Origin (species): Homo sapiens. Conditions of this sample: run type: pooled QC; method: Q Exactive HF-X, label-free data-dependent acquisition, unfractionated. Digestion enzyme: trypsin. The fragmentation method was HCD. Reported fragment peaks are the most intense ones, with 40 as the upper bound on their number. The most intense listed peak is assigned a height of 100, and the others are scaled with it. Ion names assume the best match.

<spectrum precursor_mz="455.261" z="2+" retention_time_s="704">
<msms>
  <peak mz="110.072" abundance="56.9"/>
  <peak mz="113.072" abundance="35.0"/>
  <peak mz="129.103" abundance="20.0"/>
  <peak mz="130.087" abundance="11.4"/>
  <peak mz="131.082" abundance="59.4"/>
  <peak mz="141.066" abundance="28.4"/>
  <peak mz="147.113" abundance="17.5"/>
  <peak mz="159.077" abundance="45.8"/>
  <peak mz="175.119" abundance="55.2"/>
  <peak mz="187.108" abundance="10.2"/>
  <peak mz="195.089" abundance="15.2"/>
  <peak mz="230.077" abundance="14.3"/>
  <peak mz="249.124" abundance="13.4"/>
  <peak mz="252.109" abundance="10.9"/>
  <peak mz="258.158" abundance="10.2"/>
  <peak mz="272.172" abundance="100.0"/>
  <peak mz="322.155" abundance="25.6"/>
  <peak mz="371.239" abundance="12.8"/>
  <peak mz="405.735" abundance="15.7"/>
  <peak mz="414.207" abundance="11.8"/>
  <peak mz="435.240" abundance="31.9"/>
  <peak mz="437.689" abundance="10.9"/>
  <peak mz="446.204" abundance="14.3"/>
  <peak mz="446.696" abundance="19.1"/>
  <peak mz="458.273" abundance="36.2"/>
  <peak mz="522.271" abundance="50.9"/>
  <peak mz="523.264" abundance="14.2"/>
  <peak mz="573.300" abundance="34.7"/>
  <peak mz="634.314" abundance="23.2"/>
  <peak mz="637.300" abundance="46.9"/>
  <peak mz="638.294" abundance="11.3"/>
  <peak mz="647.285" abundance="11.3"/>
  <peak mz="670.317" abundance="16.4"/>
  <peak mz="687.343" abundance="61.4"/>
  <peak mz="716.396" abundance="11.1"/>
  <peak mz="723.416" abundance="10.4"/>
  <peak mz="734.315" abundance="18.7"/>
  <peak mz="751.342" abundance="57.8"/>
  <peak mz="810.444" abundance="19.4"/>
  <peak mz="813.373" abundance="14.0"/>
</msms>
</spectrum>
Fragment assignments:
- y1 +K, 147.113
- y7, 723.416
- y8 +S, 810.444
- b2 +VS, 187.108
- y1-H2O, 129.103
- y1-NH3, 130.087
- immonium H, 110.072
Possible identities:
#1 VSAGHTPLK [0.90]
PTMs: none
Calculated monoisotopic mass: 908.5080 Da
Share of listed intensity explained: 13%
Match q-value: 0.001
Measured neutral mass: 908.507 Da
Residues the ladder does not order: A3-L8
Another precursor seems to contribute: GTNDSLM[Oxidation]R, 2+, precursor 455.21. Ions: b2 159.077, y1 175.119, y2 322.155, y3 435.240, y4 522.271, y5 637.300, y6 751.342